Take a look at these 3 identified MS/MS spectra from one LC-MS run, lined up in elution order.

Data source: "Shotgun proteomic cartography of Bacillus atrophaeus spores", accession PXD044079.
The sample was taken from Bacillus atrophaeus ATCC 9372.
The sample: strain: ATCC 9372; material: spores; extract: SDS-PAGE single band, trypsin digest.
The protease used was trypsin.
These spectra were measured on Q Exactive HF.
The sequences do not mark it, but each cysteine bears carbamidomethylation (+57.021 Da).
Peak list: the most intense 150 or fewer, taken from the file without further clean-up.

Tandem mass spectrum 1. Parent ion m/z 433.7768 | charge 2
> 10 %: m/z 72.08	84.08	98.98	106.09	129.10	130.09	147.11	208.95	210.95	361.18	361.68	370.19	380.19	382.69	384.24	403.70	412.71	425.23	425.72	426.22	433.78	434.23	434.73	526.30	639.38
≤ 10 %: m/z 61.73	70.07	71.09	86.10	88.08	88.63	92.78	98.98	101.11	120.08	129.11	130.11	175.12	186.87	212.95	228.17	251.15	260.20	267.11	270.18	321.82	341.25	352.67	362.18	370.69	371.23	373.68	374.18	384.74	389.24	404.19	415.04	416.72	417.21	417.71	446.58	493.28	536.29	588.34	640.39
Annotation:
imm(V)	72.08
imm(K-NH3)	84.08
imm(L/I)	86.10
imm(K)	101.11
y1-H2O+	129.10
y1-NH3+	130.09
y1-H2O+ M+1	130.11
y1+	147.11
b2+	228.17
y2+	260.20
b3+	341.25
y3-H2O+	371.23
y6++	384.24
y6++ M+1	384.74
y3+	389.24
parent++	433.78
y4+	526.30
y5+	639.38
y5+ M+1	640.39
Proposed peptides:
1) VKIHEIK: firm
Bond coverage: 6 of 6

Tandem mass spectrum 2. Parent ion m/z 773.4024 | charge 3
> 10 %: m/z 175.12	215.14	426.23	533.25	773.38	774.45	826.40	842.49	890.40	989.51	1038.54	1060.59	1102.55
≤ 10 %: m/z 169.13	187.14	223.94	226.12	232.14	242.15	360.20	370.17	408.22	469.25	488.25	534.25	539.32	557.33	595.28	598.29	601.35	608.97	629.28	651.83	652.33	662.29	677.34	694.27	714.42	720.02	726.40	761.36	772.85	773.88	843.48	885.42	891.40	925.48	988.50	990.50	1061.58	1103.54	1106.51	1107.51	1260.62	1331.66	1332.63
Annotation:
y1+	175.12
y2+	232.14
y3+	360.20
y4+	488.25
y5+	601.35
y6+	714.42
y7+	842.49
y9+	1060.59
Proposed peptides:
1) AGAKVEGIEGM[+15.9949]AQAFQLIQQGR: good
Bond coverage: 8 of 21

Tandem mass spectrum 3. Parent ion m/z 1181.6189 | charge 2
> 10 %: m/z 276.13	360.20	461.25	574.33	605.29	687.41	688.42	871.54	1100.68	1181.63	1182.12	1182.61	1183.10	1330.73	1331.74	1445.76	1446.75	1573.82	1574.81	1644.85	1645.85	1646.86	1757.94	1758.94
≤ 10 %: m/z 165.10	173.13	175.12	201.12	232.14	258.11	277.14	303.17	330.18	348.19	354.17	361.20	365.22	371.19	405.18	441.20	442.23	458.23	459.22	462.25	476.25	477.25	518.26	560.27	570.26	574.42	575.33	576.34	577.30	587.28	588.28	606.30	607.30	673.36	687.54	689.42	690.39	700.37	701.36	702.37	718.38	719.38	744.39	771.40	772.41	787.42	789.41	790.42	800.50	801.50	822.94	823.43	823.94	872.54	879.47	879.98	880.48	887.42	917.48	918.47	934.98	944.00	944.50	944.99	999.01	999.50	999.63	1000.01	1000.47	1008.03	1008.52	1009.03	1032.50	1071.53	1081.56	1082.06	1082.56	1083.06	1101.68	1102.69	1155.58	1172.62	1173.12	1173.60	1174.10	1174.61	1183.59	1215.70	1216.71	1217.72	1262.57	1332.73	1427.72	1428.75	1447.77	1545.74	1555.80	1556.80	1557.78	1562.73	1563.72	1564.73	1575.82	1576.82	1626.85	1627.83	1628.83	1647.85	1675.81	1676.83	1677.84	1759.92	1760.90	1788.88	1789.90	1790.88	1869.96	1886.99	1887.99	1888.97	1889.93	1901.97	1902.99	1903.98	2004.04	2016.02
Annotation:
a2+	173.13
y1+	175.12
b2+	201.12
y2+	232.14
internal-QE	258.11
internal-FQ	276.13
internal-FQ M+1	277.14
y3+	303.17
b3-H2O+	330.18
b3+	348.19
y4+	360.20
y4+ M+1	361.20
internal-QEL	371.19
internal-FQE	405.18
internal-QELA	442.23
b4-H2O+	458.23
b4-NH3+	459.22
y5+	461.25
y5+ M+1	462.25
b4+	476.25
internal-LFQE	518.26
y6+	574.33
y6+ M+1	575.33
y6+ M+2	576.34
a5+	577.30
b5-H2O+	587.28
b5-NH3+	588.28
b5+	605.29
b5+ M+1	606.30
b5+ M+2	607.30
y7+	687.41
y7+ M+1	688.42
y7+ M+2	689.42
a6+	690.39
b6-H2O+	700.37
b6-NH3+	701.36
b6+	718.38
b6+ M+1	719.38
b7-H2O+	771.40
b7-H2O+ M+1	772.41
y15++	787.42
b7+	789.41
b7+ M+1	790.42
y8+	800.50
y8+ M+1	801.50
y16++	822.94
y16++ M+1	823.43
y16++ M+2	823.94
y9+	871.54
y9+ M+1	872.54
y17++	879.47
y17++ M+1	879.98
y17++ M+2	880.48
b8+	917.48
y18-H2O++	934.98
y18++	944.00
y18++ M+1	944.50
y19-H2O++	999.01
y19-NH3++	999.50
y10+	999.63
y19++	1008.03
b9+	1032.50
y20++	1081.56
y20++ M+1	1082.06
y20++ M+2	1082.56
y20++ M+3	1083.06
y11+	1100.68
y11+ M+1	1101.68
y11+ M+2	1102.69
parent-H2O++	1172.62
parent-NH3++	1173.12
y12+	1215.70
b11+	1262.57
y13+	1330.73
y13+ M+1	1331.74
y13+ M+2	1332.73
y14-NH3+	1428.75
y14+	1445.76
y14+ M+1	1446.75
y14+ M+2	1447.77
y15-H2O+	1555.80
y15-NH3+	1556.80
b14+	1562.73
y15+	1573.82
y15+ M+1	1574.81
y15+ M+2	1575.82
y15+ M+3	1576.82
y16-H2O+	1626.85
y16-NH3+	1627.83
y16-NH3+ M+1	1628.83
y16+	1644.85
y16+ M+1	1645.85
y16+ M+2	1646.86
y16+ M+3	1647.85
b15+	1675.81
y17+	1757.94
y17+ M+1	1758.94
a16+	1760.90
b16+	1788.88
b16+ M+1	1789.90
y18-NH3+	1869.96
y18+	1886.99
y18+ M+1	1887.99
b17+	1901.97
b17+ M+1	1902.99
b17+ M+2	1903.98
Proposed peptides:
1) SLFQELAQDDDTKAIIITGAGR: firm
Bond coverage: 20 of 21